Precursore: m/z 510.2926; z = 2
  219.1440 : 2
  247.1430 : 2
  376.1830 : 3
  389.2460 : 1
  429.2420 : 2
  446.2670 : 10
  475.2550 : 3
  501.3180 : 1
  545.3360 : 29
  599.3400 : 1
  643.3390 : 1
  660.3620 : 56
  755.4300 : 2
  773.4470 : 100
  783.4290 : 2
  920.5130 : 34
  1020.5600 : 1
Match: VFLDVGLTR, probability 0.99
Formula: C47H78N12O13; Mass error: -10.3 ppm; Explained intensity: 98%; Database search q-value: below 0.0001; Observed mass: 1018.571 Da; Residues whose order the peaks leave open: L7-R9
Peak annotations:
  219.1440 : 2 [a2]
  247.1430 : 2 [b2]
  376.1830 : 3 [int(FLD)]
  389.2460 : 1 [y3]
  429.2420 : 2 [y4-NH3]
  446.2670 : 10 [y4]
  475.2550 : 3 [b4]
  501.3180 : 1 [?]
  545.3360 : 29 [y5]
  599.3400 : 1 [?]
  643.3390 : 1 [y6-NH3]
  660.3620 : 56 [y6]
  755.4300 : 2 [y7-H2O]
  773.4470 : 100 [y7]
  783.4290 : 2 [?]
  920.5130 : 34 [y8]
  1020.5600 : 1 [?]

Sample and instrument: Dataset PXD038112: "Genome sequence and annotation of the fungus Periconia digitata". The sample was obtained from Periconia digitata. Experimental condition: strain: Y3 (CNCM I-4278); material: mycelium. Proteins were proteolysed with trypsin. The mass spectrometer used for acquisition was timsTOF Pro.